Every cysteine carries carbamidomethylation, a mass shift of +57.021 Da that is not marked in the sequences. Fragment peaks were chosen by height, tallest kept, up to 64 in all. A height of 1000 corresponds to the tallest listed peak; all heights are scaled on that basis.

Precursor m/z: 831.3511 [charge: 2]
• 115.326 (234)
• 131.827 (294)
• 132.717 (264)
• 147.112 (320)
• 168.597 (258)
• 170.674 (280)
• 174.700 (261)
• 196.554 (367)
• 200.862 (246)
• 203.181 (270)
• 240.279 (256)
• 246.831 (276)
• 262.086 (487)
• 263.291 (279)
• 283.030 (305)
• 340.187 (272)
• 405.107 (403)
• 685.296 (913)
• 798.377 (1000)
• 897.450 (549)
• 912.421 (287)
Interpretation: CEDSCLVLSYQCK [90%]
Formula: C67H108N18O25S3
Monoisotopic mass: 1660.6895 Da
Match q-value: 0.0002
Species: Sparus aurata
Measured neutral mass: 1660.688 Da
Order not fixed by the main ion series: C1-D3, S4-L6, S9-C12
Assigned peaks:
• 115.326 (234) [unknown]
• 131.827 (294) [unknown]
• 132.717 (264) [unknown]
• 147.112 (320) [y1]
• 168.597 (258) [unknown]
• 170.674 (280) [unknown]
• 174.700 (261) [unknown]
• 196.554 (367) [unknown]
• 200.862 (246) [unknown]
• 203.181 (270) [unknown]
• 240.279 (256) [unknown]
• 246.831 (276) [unknown]
• 262.086 (487) [a2]
• 263.291 (279) [unknown]
• 283.030 (305) [unknown]
• 340.187 (272) [unknown]
• 405.107 (403) [b3]
• 685.296 (913) [y5]
• 798.377 (1000) [y6]
• 897.450 (549) [y7]
• 912.421 (287) [unknown]

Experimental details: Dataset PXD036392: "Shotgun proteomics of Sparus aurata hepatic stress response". The sample material stems from Sparus aurata. Conditions of this sample: material: liver; trial: net handling; time: 45 days. Proteins were cut into peptides with trypsin. MS used: Q Exactive.